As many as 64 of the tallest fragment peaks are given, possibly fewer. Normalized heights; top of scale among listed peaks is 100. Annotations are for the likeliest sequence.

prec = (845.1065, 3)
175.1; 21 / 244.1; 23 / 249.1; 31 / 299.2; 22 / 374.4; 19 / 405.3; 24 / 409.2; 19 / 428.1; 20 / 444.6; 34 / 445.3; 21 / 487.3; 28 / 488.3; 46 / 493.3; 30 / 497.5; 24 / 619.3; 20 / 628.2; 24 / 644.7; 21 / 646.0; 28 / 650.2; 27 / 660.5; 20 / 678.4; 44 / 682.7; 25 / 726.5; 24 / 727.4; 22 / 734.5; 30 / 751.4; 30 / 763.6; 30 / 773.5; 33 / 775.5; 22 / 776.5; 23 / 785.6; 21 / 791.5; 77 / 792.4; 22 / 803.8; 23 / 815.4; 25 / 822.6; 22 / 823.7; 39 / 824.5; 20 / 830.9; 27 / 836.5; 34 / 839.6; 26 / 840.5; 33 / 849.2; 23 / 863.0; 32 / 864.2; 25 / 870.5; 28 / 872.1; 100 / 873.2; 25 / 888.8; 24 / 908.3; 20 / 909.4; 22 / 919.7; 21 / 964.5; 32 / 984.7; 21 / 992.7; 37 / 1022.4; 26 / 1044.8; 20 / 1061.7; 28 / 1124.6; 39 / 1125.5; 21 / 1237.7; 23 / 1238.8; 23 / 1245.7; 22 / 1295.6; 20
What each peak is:
872.1  y15++
791.5  b8+
678.4  b7+
823.7  y14++
1124.6  y9+
964.5  y17++
249.1  a2+
751.4  y6+
870.5  b9-H2O+
487.3  y4+
650.2  y5+ or a7+
726.5  y12++
1237.7  y10+
244.1  y2-NH3+ or y4++
792.4  b8+ isotope
919.7  y16-H2O++
1125.5  y9+ isotope
374.4  y3+
Match: YIGGSEALPPPLTLDEETYLLNK
P(correct): 99%
Modifications: none | Calculated monoisotopic mass: 2532.2999 Da | Precursor mass error: -0.9 ppm | Matched intensity: 35% | Bond coverage: 10 of 22 | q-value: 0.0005 | Protein: RNA polymerase sigma factor (Ccel_2062, B8I3X5) | Location: 32-54 | Measured neutral mass: 2532.298 Da | Residues the ladder does not order: Y1-E6, L12-T13, D15-E17, T18-Y19, L21-K23

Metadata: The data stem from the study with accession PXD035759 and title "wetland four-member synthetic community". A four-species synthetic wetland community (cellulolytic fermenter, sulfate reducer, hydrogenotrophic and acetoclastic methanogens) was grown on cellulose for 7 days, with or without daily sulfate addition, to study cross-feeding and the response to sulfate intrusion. Experimental condition: organism: Ruminiclostridium cellulolyticum + Desulfovibrio vulgaris + Methanospirillum hungatei + Methanosaeta concilii; strain: H10 + Hildenborough + JF-1 + GP6; material: cells (quad-culture cell pellet); medium: modified VM medium with 10 g/L cellulose. Peptides were generated by digestion with trypsin. Fragment spectra were generated by HCD and measured on LTQ Orbitrap Elite. Expect fragment mass errors of up to 0.5 m/z.